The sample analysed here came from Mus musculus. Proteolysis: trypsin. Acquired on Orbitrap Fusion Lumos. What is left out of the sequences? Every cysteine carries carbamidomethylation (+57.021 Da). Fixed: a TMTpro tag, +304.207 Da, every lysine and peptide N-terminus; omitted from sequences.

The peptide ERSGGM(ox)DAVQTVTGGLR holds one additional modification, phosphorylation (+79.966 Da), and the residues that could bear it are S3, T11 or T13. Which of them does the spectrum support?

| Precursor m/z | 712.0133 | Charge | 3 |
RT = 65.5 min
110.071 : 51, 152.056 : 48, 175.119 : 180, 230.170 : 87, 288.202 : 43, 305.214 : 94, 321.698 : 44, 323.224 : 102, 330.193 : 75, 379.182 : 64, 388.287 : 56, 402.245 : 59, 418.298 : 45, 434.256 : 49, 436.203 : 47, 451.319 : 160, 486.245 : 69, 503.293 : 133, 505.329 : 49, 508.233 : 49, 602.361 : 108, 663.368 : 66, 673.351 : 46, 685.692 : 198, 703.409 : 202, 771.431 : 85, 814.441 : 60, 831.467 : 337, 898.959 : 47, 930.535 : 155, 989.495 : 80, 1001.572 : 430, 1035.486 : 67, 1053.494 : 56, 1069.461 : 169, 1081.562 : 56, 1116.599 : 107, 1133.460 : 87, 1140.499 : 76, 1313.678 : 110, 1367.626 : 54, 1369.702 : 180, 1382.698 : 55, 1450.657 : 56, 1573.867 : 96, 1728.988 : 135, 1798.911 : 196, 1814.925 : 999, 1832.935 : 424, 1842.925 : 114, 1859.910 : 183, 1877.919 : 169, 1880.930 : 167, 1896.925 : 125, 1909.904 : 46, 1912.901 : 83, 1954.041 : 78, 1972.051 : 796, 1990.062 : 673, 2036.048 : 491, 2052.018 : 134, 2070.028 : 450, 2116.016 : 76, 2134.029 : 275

Modification site S3, peptide ERS(ph)GGM(ox)DAVQTVTGGLR. The fragment evidence, y7 at 703.409, y8 at 831.467 and y10 at 1001.572, agrees with S3 but not with T11. The ions y7 at 703.409, y8 at 831.467 and y10 at 1001.572 fit S3 and not T13.

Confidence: 0.99
Peak labels: [(1001.57, "y10"), (831.47, "y8"), (2134.03, "prec"), (703.41, "y7"), (175.12, "y1"), (1069.46, "b7-CH4SO"), (930.54, "y9"), (503.29, "y5"), (1313.68, "y14-CH4SO"), (602.36, "y6"), (1116.60, "y11"), (305.21, "cleaved tag"), (1133.46, "b7"), (1140.50, "b8-CH4SO"), (330.19, "b3-H3PO4²⁺"), (1035.49, "b7-H3PO4"), (379.18, "b3²⁺"), (814.44, "y8-NH3"), (402.25, "y4"), (1367.63, "b10-CH4SO"), (434.26, "b1"), (436.20, "b5²⁺"), (288.20, "y2")]